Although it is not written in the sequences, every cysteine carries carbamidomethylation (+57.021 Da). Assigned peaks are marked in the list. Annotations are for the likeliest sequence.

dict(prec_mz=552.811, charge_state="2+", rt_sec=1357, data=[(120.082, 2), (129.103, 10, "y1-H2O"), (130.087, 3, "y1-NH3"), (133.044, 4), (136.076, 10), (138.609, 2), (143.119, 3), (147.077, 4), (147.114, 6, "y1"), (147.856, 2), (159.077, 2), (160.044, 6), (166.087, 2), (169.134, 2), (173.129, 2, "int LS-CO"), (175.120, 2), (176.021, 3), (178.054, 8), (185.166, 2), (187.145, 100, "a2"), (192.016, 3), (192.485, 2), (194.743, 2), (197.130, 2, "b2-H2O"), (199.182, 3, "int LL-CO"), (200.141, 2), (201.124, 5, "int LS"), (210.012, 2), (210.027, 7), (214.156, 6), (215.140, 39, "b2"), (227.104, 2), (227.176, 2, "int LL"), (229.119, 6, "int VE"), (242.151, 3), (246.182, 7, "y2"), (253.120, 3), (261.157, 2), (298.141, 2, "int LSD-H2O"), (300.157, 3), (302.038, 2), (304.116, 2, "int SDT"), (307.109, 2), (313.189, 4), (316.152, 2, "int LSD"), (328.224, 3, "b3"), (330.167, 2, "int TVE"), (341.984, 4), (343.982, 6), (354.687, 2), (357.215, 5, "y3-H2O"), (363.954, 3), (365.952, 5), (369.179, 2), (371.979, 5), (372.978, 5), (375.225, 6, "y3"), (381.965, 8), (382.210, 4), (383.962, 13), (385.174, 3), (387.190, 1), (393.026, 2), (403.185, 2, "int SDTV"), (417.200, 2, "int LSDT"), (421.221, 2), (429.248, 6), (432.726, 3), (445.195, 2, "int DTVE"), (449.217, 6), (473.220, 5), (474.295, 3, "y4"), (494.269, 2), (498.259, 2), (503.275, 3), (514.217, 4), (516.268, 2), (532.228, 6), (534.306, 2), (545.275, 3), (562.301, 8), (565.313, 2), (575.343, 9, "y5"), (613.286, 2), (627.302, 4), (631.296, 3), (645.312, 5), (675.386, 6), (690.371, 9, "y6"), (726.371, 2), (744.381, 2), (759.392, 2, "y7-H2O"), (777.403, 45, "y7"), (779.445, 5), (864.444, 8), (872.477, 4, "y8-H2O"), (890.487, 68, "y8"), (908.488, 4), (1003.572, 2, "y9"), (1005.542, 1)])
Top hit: TLLSDTVEVK
Assignment confidence: 0.99
Monoisotopic mass: 1103.6074 Da
Share of listed intensity explained: 58%
Backbone bonds with an ion: 9 of 9
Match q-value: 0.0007
Precursor neutral mass: 1103.607 Da
Stretches of unproven order: none

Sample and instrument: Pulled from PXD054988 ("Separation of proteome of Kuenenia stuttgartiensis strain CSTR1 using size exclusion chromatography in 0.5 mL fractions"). Sample origin: Candidatus Kuenenia stuttgartensis. Recorded for this sample: run type: fraction series; strain: CSTR1; material: cell extract; extract: size exclusion fraction F4 (0.5 mL); fraction: F4. The proteins were cleaved with trypsin. Instrument: Orbitrap Fusion; fragmentation: HCD.